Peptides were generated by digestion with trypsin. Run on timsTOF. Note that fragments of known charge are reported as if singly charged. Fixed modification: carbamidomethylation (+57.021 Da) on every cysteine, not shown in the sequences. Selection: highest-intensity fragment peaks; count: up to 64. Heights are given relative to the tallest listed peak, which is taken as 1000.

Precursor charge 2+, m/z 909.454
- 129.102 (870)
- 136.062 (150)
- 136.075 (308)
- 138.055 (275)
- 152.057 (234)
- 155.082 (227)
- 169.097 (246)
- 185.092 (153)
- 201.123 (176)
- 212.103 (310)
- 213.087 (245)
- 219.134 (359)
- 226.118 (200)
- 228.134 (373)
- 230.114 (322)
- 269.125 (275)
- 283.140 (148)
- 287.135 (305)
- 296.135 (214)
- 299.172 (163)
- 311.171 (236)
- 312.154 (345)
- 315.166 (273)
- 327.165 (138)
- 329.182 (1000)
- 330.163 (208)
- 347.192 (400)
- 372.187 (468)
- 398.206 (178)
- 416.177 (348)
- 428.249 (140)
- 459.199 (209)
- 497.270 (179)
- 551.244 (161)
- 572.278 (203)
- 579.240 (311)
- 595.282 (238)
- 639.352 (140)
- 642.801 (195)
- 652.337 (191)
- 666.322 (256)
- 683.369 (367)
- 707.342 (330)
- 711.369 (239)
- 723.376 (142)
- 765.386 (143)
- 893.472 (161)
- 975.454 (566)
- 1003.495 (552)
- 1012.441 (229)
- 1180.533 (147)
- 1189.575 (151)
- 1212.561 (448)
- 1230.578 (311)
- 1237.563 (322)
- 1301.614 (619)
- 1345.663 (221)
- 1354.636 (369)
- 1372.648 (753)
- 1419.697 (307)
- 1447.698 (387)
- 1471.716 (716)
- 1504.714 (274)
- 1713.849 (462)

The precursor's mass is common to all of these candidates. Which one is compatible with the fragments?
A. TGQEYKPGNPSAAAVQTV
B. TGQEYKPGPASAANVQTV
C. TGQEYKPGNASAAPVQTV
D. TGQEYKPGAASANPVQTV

A; TGQEYKPGNPSAAAVQTV.

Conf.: 0.98
Annotated peaks:
ion	m/z
imm(Y)	136.075
int(PG)	155.082
int(PS)	185.092
y2-H2O	201.123
int(NP)	212.103
y2	219.134
int(VQ)	228.134
int(QT)	230.114
b3-H2O	269.125
b3	287.135
int(AVQ)	299.172
int(PSAA)	327.165
y3-H2O	329.182
y3-NH3	330.163
y3	347.192
int(PSAAA)	398.206
b4	416.177
y4-H2O	428.249
int(PSAAAV)	497.270
a5	551.244
b5	579.240
b13-NH3^2+	642.801
b6	707.342
b9	975.454
b12-H2O	1212.561
b12	1230.578
b13	1301.614
b14-H2O	1354.636
b14	1372.648
b15	1471.716